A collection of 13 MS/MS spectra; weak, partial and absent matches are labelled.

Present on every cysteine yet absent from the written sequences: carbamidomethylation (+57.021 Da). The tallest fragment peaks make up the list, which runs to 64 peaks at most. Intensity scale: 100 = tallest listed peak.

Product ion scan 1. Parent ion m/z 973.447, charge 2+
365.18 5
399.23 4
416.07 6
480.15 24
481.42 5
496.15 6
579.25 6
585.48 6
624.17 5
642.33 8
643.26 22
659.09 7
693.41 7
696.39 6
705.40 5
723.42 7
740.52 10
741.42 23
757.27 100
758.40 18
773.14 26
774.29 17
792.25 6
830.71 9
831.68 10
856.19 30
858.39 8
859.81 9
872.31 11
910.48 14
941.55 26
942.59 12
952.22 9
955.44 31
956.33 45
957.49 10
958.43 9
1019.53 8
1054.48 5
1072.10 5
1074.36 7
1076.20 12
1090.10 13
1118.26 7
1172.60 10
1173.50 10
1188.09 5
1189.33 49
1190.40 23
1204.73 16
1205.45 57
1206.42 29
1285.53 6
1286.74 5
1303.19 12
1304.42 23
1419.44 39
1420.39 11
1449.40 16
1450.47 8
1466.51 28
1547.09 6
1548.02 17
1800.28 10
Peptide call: GIDIQDVSM[Dioxidation]VVNYDM[Oxidation]AK 90%
Peak assignments: 365.18 y3, 399.23 b4, 480.15 y4, 624.17 b6-H2O, 642.33 b6, 643.26 y5, 723.42 b7-H2O, 741.42 b7, 757.27 y6, 758.40 y6 isotope, 830.71 y14++, 856.19 y7, 955.44 y8, 1118.26 y9, 1172.60 b11-NH3, 1189.33 b11, 1190.40 b11 isotope, 1205.45 y10, 1206.42 y10 isotope, 1285.53 b12-H2O, 1304.42 y11, 1419.44 y12, 1420.39 y12 isotope, 1466.51 b13

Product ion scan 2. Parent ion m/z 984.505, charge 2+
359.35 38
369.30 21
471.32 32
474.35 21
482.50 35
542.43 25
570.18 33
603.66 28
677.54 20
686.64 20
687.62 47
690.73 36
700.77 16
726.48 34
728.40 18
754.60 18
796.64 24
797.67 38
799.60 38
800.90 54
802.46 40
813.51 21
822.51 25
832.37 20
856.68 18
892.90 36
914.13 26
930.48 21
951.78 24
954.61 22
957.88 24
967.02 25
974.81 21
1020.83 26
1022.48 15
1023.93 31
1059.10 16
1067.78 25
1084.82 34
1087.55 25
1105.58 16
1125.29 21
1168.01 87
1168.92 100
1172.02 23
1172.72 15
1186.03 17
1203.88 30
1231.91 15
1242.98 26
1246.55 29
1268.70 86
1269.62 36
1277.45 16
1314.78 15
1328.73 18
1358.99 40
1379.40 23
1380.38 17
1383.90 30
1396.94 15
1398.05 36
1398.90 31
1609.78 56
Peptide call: [Delta:H(2)C(2)]-LNDLEDALQQAKEDLAR 80%; or none of these 20%
Peak assignments: 359.35 y3, 369.30 b3, 474.35 y4, 482.50 b4, 603.66 y5, 726.48 b6, 797.67 b7, 800.90 y14++, 802.46 y7, 930.48 y8, 1242.98 y11, 1609.78 b14

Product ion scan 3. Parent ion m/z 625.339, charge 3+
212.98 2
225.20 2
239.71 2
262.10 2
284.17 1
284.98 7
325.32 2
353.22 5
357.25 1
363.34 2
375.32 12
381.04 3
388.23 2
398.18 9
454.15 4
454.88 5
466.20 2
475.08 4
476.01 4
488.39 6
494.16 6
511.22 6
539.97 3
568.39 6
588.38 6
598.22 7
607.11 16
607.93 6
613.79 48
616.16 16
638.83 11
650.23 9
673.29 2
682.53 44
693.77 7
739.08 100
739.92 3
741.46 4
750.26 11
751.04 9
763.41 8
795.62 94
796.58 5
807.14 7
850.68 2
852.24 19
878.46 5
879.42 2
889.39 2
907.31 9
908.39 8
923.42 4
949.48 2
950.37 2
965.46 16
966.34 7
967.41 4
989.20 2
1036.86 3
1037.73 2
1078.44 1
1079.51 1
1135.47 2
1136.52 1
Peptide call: GNIIISTPEKW[Dioxidation]DILSR 90%
Peak assignments: 262.10 y2, 284.98 b3, 375.32 y3, 398.18 b4, 488.39 y4, 494.16 b5-NH3, 511.22 b5, 539.97 y8++, 588.38 y9++, 598.22 b6, 638.83 y10++, 682.53 y11++, 693.77 b12++, 739.08 y12++, 750.26 b13++, 795.62 y13++, 807.14 b14++, 852.24 y14++, 907.31 b9-H2O, 949.48 y7, 1078.44 y8

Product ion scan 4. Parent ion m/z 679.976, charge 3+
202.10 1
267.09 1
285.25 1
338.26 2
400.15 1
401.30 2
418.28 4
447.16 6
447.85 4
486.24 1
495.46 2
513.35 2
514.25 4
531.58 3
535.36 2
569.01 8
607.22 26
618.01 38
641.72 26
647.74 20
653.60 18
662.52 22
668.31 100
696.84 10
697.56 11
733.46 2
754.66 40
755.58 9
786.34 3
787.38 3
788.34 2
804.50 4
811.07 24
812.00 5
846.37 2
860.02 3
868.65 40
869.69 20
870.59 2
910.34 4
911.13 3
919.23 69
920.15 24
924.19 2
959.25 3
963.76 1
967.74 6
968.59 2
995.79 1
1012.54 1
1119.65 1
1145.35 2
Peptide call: NSTDLDSAPEDPTS[Phospho]PKRK 85%; or NSTDLDSAPEDPT[Phospho]SPKRK 10%
Same sequence; the site is what is uncertain.
Peak assignments, assuming the first: 418.28 b4, 447.16 y7++, 514.25 b5-NH3, 569.01 y10-H3PO4++, 607.22 y16-H2O+++, 618.01 y10++, 653.60 y11++, 696.84 y12++, 754.66 y13++, 786.34 b8-H2O, 787.38 b8-NH3, 788.34 b8-NH3 isotope, 811.07 y14++, 868.65 y15++ or b16++, 919.23 y16++

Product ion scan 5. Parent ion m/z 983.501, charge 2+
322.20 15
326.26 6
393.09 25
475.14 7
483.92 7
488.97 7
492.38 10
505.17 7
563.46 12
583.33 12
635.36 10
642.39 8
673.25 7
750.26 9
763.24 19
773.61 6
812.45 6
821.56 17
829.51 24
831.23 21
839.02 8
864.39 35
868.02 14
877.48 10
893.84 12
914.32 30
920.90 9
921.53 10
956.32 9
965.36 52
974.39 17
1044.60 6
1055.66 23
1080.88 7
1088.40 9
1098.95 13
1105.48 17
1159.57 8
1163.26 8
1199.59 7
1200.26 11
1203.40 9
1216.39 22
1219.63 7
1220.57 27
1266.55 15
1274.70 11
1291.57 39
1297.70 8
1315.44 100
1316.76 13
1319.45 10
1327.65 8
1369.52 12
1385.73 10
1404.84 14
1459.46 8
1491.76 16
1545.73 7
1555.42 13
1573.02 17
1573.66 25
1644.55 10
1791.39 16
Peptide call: VFEVSLADLQNDE[Methyl]VAFR 80%; or VFEVSLADLQND[Methyl]EVAFR 10%
Same sequence; the site is what is uncertain.
Peak assignments, assuming the first: 322.20 y2, 393.09 y3, 492.38 y4, 635.36 y5, 750.26 y6, 864.39 y7, 956.32 b9-H2O, 1088.40 y9-NH3, 1105.48 y9, 1199.59 b11-NH3, 1216.39 b11, 1220.57 y10, 1291.57 y11, 1404.84 y12, 1491.76 y13, 1545.73 a14, 1573.66 b14, 1644.55 b15

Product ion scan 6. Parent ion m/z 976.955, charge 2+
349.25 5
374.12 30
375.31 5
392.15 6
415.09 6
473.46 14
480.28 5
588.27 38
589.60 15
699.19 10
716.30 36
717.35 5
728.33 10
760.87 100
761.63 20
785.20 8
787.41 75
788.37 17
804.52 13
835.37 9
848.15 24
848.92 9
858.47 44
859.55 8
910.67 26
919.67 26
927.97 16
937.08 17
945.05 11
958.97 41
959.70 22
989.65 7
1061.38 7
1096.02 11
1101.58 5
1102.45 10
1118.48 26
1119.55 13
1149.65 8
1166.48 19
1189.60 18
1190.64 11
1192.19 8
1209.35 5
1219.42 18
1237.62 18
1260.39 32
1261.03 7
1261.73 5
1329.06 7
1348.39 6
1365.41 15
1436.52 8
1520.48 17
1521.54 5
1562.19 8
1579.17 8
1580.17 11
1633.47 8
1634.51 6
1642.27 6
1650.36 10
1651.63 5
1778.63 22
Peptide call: no confident match

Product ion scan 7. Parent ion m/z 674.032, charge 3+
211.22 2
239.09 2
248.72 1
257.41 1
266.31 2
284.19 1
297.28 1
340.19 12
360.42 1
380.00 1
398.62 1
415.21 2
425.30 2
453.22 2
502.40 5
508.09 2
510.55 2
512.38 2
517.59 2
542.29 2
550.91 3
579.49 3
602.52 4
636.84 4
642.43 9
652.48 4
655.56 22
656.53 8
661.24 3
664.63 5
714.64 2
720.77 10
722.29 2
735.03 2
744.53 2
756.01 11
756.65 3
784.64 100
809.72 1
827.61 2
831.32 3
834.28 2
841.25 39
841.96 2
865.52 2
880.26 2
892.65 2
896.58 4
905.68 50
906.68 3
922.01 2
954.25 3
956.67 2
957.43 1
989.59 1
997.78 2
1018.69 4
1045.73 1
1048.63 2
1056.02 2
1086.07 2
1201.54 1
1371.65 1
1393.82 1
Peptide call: [Delta:H(2)C(2)]-LAEIGAPIQGNREELVER 35%; or none of these 65%
Peak assignments: 340.19 b3, 453.22 b4, 542.29 y9-H2O++, 720.77 y12++, 756.01 y13++, 784.64 y14++, 841.25 y15++, 896.58 y16-H2O++, 905.68 y16++

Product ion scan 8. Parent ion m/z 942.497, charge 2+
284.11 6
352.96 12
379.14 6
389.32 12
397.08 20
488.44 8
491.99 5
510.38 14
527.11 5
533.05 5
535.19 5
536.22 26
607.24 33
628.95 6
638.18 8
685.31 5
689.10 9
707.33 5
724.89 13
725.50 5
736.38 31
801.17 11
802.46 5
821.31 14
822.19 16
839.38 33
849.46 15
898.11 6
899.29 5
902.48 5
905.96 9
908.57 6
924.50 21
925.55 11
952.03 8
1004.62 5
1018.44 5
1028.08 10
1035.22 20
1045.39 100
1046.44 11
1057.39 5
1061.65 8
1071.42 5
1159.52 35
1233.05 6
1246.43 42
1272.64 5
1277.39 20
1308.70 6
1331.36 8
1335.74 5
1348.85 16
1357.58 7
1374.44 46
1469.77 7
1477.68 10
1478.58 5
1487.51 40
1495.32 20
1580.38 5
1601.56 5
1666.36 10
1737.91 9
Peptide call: [Delta:H(2)C(2)]-EQLLQSNPVLEAFGNAK 80%; or none of these 20%
Peak assignments: 284.11 b2, 379.14 b3-H2O, 389.32 y4, 397.08 b3, 491.99 b4-H2O, 510.38 b4, 536.22 y5, 607.24 y6, 638.18 b5, 707.33 b6-H2O, 725.50 b6, 736.38 y7, 801.17 y15++, 821.31 b7-H2O, 822.19 b7-NH3, 839.38 b7, 849.46 y8, 1018.44 b9-NH3, 1035.22 b9, 1045.39 y10, 1046.44 y10 isotope, 1159.52 y11, 1246.43 y12, 1277.39 b11, 1348.85 b12, 1357.58 y13-NH3, 1374.44 y13, 1469.77 y14-H2O, 1477.68 b13-H2O, 1487.51 y14, 1737.91 b16

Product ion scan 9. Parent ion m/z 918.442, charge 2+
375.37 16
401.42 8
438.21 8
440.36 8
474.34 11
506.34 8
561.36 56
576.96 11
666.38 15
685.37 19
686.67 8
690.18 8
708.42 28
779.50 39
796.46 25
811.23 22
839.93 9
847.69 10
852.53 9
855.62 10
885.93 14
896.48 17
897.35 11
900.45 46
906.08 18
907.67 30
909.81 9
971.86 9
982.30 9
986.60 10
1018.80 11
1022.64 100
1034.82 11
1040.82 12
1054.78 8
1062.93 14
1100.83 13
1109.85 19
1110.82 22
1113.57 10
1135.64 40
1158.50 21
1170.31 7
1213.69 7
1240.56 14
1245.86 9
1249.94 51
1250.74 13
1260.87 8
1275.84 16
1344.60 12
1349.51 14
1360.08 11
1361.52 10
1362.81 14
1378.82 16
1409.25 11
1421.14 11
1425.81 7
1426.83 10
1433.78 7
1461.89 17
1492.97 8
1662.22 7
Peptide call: Q[Deamidated]TNLENLDQAFSVAER 75%; or QTN[Deamidated]LENLDQAFSVAER 10%; or QTNLEN[Deamidated]LDQAFSVAER 10%
Same sequence; the site is what is uncertain.
Peak assignments, assuming the first: 375.37 y3, 440.36 b4-H2O, 474.34 y4, 561.36 y5, 690.18 y12++, 708.42 y6, 779.50 y7, 796.46 b7-H2O, 907.67 y8, 909.81 precursor-H2O++, 1022.64 y9, 1135.64 y10, 1249.94 y11, 1250.74 y11 isotope, 1275.84 b11, 1362.81 b12, 1378.82 y12, 1433.78 a13, 1461.89 b13

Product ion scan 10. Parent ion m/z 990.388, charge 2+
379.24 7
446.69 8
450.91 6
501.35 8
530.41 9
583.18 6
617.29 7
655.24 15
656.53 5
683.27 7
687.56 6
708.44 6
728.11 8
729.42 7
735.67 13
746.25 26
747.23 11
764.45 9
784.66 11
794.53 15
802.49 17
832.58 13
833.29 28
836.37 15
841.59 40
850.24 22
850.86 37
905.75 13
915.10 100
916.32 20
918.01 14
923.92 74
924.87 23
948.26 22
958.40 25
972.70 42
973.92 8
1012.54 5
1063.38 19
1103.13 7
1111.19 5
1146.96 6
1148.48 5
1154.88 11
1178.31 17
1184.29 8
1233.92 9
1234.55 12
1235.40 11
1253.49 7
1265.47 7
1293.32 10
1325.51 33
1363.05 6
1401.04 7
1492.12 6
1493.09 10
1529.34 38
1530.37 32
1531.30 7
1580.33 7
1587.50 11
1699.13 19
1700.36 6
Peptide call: KEE[Methyl]SEESDDDM[Oxidation]GFGLFD 30%; or KE[Methyl]ESEESDDDM[Oxidation]GFGLFD 30%; or KEESE[Methyl]ESDDDM[Oxidation]GFGLFD 20%; or none of these 20%
Same sequence; the site is what is uncertain.
Peak assignments, assuming the first: 450.91 y4, 617.29 b5, 655.24 y6, 728.11 b6-H2O, 729.42 b6-NH3, 746.25 b6, 747.23 b6 isotope, 802.49 y7, 833.29 b7, 850.24 b15++, 923.92 b16++, 948.26 b8, 1063.38 b9, 1178.31 b10, 1234.55 y11, 1235.40 y11 isotope, 1325.51 b11, 1529.34 b13, 1530.37 b13 isotope

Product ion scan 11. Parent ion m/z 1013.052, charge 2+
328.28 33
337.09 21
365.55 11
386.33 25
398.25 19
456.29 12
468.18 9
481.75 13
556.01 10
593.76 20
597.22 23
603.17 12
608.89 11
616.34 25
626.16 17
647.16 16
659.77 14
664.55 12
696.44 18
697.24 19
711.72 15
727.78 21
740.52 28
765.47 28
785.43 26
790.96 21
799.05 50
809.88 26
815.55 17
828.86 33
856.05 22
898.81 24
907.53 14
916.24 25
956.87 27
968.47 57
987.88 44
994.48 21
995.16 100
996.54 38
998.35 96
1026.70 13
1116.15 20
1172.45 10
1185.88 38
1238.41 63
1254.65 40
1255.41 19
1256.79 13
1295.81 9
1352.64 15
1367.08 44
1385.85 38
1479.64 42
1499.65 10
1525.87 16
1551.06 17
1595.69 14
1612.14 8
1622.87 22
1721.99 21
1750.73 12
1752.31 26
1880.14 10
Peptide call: [Delta:H(2)C(2)]-SNIDALLSRLEQIAAEQK 65%; or none of these 35%
Peak assignments: 456.29 b4, 740.52 b13++, 785.43 y14++, 916.24 y8, 956.87 y17++, 996.54 b9, 1185.88 y10, 1238.41 b11, 1385.85 y12, 1479.64 b13, 1551.06 b14, 1750.73 b16

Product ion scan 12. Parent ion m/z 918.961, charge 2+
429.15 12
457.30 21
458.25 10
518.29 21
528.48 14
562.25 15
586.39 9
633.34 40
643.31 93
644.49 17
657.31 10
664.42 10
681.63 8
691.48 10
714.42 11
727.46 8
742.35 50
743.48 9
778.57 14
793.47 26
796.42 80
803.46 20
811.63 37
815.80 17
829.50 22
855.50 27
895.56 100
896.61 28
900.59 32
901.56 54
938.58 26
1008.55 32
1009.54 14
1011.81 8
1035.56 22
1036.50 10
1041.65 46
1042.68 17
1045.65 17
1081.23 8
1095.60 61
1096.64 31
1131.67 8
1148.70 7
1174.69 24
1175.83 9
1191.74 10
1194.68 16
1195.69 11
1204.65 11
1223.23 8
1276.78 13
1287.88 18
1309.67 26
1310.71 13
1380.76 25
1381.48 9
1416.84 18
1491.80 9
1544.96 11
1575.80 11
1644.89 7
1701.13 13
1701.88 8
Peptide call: [Delta:H(2)C(2)]-YGPIADVSIVYDQQSR 90%
Peak assignments: 457.30 b4, 518.29 y4, 633.34 y5, 643.31 b6, 644.49 b6 isotope, 714.42 a7, 742.35 b7, 743.48 b7 isotope, 796.42 y6, 829.50 b8, 895.56 y7, 896.61 y7 isotope, 1008.55 y8, 1009.54 y8 isotope, 1041.65 b10, 1042.68 b10 isotope, 1095.60 y9, 1096.64 y9 isotope, 1194.68 y10, 1195.69 y10 isotope, 1204.65 b11, 1309.67 y11, 1310.71 y11 isotope, 1380.76 y12, 1575.80 b14, 1644.89 b15-H2O

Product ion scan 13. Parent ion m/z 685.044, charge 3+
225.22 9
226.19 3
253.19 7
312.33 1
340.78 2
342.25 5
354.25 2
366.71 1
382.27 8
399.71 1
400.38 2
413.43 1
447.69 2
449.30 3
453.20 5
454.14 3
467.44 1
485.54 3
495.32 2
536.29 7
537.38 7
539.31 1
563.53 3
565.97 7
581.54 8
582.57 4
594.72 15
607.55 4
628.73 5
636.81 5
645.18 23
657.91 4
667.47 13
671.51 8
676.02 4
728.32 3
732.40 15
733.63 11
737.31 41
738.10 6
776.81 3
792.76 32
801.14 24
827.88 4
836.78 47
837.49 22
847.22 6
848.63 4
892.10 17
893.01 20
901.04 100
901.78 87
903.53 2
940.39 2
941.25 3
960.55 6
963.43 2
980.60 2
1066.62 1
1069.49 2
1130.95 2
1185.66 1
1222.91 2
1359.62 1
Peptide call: [Delta:H(2)C(2)]-LLEAQIATGGIIDPVHSHR 80%; or none of these 20%
Peak assignments: 225.22 a2, 253.19 b2, 382.27 b3, 536.29 y4, 537.38 y9++, 565.97 y10++, 594.72 y11++ or b12-H2O++, 645.18 y12++, 671.51 y13-H2O++, 732.40 y6, 737.31 y14++, 801.14 y15++, 836.78 y16++, 892.10 y17-H2O++, 901.04 y17++, 960.55 y8, 980.60 b10

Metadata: The material is from Homo sapiens. The enzyme used for digestion was trypsin. Fragment masses are of low resolution, good to about 0.5 m/z.